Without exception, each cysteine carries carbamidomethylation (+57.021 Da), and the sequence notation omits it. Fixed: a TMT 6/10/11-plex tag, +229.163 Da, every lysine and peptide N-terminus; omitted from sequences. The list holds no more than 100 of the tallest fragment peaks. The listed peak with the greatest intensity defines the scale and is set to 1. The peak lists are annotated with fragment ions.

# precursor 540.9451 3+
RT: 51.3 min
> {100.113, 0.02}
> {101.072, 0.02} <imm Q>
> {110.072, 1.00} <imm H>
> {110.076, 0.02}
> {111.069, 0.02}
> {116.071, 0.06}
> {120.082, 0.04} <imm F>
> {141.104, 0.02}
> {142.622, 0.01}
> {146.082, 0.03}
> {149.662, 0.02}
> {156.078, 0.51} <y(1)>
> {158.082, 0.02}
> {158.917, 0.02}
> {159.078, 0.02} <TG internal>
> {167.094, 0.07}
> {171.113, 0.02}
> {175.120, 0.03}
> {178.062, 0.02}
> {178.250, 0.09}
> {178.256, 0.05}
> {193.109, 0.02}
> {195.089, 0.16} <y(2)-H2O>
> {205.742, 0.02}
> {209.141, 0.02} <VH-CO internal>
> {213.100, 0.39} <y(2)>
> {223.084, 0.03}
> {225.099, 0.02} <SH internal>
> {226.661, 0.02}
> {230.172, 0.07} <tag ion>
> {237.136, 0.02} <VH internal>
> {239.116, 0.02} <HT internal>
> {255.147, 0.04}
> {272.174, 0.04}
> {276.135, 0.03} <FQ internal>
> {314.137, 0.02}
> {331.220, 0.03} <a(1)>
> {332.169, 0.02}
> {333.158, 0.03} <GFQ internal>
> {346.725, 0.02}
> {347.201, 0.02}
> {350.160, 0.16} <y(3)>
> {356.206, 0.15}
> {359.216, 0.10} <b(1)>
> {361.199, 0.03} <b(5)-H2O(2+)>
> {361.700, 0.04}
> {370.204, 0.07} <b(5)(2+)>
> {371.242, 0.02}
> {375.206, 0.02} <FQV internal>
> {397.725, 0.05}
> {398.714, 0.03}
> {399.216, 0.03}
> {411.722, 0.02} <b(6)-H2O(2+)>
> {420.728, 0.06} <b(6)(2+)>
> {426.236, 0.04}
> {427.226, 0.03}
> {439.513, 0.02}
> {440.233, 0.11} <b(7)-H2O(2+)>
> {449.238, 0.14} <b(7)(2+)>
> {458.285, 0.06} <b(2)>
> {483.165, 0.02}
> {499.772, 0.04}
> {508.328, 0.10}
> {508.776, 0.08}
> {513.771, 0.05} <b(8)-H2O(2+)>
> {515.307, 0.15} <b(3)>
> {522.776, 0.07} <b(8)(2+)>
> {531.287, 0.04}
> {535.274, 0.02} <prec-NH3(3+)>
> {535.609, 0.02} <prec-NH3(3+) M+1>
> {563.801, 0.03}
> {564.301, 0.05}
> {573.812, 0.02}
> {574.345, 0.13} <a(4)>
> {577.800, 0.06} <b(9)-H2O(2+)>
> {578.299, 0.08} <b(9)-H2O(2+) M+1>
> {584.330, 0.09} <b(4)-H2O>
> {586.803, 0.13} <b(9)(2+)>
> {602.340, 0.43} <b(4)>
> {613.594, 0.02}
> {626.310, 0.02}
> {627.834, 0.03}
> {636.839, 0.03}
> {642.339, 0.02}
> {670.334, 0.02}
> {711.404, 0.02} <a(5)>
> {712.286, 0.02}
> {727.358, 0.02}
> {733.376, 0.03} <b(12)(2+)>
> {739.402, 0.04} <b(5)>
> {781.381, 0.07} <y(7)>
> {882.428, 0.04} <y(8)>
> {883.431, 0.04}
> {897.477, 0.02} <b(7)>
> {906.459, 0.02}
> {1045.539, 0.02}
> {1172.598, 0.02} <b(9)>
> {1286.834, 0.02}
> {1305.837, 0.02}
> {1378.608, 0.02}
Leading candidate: EVGSHTGFQVHGH - 99%
PTMs: only the fixed ones
Theoretical neutral mass: 1619.8007 Da
Bonds covered: 12 of 12
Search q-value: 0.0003
Protein: Ferric uptake regulator, Fur family (Dhaf_4078, B8FT71)
Cleavage: one end was not made by the enzyme

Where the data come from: Biological source: Desulfitobacterium hafniense DCB-2. Sample conditions: strain: DCB-2; material: cells; extract: OFF-Gel peptide fraction; fraction: 08. Proteolytic enzyme: trypsin. Spectra were acquired by HCD fragmentation; the instrument was Orbitrap Fusion Lumos.